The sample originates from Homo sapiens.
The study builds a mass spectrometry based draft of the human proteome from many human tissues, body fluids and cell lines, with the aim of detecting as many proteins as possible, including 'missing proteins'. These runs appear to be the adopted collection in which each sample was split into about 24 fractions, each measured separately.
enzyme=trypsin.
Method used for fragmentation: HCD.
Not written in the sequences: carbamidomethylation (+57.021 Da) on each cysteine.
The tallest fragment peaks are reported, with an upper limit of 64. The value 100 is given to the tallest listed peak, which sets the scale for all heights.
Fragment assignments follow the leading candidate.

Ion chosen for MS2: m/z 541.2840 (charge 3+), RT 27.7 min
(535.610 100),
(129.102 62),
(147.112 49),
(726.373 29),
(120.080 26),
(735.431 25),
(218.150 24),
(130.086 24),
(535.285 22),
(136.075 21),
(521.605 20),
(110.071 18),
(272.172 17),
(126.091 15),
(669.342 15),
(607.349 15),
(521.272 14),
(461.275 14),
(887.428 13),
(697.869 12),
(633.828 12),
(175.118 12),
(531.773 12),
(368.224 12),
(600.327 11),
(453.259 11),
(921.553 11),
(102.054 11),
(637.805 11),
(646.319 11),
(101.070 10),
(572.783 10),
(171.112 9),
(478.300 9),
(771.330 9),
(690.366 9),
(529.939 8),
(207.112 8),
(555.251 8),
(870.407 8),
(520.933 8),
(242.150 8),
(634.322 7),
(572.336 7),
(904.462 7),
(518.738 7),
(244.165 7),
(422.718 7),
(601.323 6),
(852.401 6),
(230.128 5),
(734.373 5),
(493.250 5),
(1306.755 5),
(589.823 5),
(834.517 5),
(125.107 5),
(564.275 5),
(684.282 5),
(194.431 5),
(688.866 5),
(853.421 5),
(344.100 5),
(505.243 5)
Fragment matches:
ion	m/z
immonium Q	101.070
immonium E	102.054
immonium F	120.080
y1-H2O	129.102
y1-NH3	130.086
y1	147.112
b1	171.112
y2	218.150
y6++	368.224
y8++	461.275
y4	478.300
precursor-H2O+++	535.285
precursor-NH3+++	535.610
b5-NH3	555.251
b10-NH3++	564.275
b10++	572.783
y10++	589.823
y5	607.349
b11-NH3++	637.805
b11++	646.319
b6-NH3	684.282
y12-H2O++	688.866
y12++	697.869
y13++	726.373
y6	735.431
b7-NH3	771.330
y7	834.517
b8	887.428
y8	921.553
Candidate peptides:
#1 (ac)-KGSEQESVKEFLAK (secure, 99%)
Modifications: acetylation on the N-terminus
Elemental formula: C71H116N18O25
Error: -3.5 ppm
Intensity explained: 63%
Bond coverage: 11 of 13
Protein: cAMP-dependent protein kinase catalytic subunit alpha (PRKACA, P17612)
Residues: 9-22
Protein's organism: Homo sapiens